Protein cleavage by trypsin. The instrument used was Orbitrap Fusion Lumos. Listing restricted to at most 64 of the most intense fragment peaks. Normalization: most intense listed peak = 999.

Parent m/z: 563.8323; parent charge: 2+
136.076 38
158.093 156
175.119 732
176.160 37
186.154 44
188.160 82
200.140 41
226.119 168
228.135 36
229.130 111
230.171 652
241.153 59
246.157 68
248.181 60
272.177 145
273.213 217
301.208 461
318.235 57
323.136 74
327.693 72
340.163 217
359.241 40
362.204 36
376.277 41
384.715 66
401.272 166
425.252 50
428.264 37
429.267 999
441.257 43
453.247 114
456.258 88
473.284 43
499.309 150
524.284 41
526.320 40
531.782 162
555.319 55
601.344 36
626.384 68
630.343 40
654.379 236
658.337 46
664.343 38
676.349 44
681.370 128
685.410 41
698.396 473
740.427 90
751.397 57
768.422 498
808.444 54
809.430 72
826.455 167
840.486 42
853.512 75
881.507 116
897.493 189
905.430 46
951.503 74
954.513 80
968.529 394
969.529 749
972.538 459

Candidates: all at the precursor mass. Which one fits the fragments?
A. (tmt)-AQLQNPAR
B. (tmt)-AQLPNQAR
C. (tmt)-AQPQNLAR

C.

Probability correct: 99%
Identified fragments:
429.267	b2
175.119	y1
230.171	tag ion
768.422	b5
698.396	y6
301.208	b1
654.379	b4
340.163	int(PQN)
273.213	a1
226.119	int(QP)
826.455	y7
401.272	a2
158.093	y1-NH3
681.370	y6-NH3
881.507	b6
453.247	int(PQNL)
229.130	y2-NH3
740.427	a5
456.258	y4-NH3
853.512	a6
809.430	y7-NH3
246.157	y2
626.384	a4
751.397	b5-NH3
555.319	precursor-NH3++
473.284	y4
200.140	int(NL-CO)
524.284	int(PQNLA)
359.241	y3
526.320	b3
601.344	y5
228.135	int(NL)